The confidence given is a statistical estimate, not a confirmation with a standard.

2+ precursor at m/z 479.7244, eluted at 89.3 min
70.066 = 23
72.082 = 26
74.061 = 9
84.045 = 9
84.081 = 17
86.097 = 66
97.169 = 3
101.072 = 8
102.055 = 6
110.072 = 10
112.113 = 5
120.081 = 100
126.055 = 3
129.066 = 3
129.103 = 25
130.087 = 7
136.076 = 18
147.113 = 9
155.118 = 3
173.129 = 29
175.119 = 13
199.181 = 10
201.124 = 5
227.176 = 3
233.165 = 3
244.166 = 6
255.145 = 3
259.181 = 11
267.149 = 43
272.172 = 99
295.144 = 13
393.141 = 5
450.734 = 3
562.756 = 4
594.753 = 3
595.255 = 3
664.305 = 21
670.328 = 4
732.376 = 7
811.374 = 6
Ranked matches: {"FFYNDPR": "probable, 95%"}
Modified residues: none
Explained intensity: 53%
Bonds covered: 4 of 6
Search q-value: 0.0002
Precursor neutral mass: 957.434 Da
Residues whose order the peaks leave open: Y3-D5
Fragment assignments:
70.066 = 23 (immonium P)
72.082 = 26 (unknown)
74.061 = 9 (unknown)
84.045 = 9 (unknown)
84.081 = 17 (unknown)
86.097 = 66 (unknown)
97.169 = 3 (unknown)
101.072 = 8 (unknown)
102.055 = 6 (unknown)
110.072 = 10 (unknown)
112.113 = 5 (unknown)
120.081 = 100 (immonium F)
126.055 = 3 (unknown)
129.066 = 3 (unknown)
129.103 = 25 (unknown)
130.087 = 7 (unknown)
136.076 = 18 (immonium Y)
147.113 = 9 (unknown)
155.118 = 3 (unknown)
173.129 = 29 (unknown)
175.119 = 13 (y1+)
199.181 = 10 (unknown)
201.124 = 5 (unknown)
227.176 = 3 (unknown)
233.165 = 3 (unknown)
244.166 = 6 (unknown)
255.145 = 3 (y2-NH3+)
259.181 = 11 (unknown)
267.149 = 43 (a2+)
272.172 = 99 (y2+)
295.144 = 13 (b2+)
393.141 = 5 (int(YND))
450.734 = 3 (unknown)
562.756 = 4 (unknown)
594.753 = 3 (unknown)
595.255 = 3 (unknown)
664.305 = 21 (y5+)
670.328 = 4 (unknown)
732.376 = 7 (unknown)
811.374 = 6 (y6+)

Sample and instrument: Species: Drosophila melanogaster. Conditions of this sample: strain: S2R+; material: cells; genotype: control knockdown (lacZ dsRNA). The peptides come from proteins digested with trypsin. Acquired on Q Exactive Plus with HCD.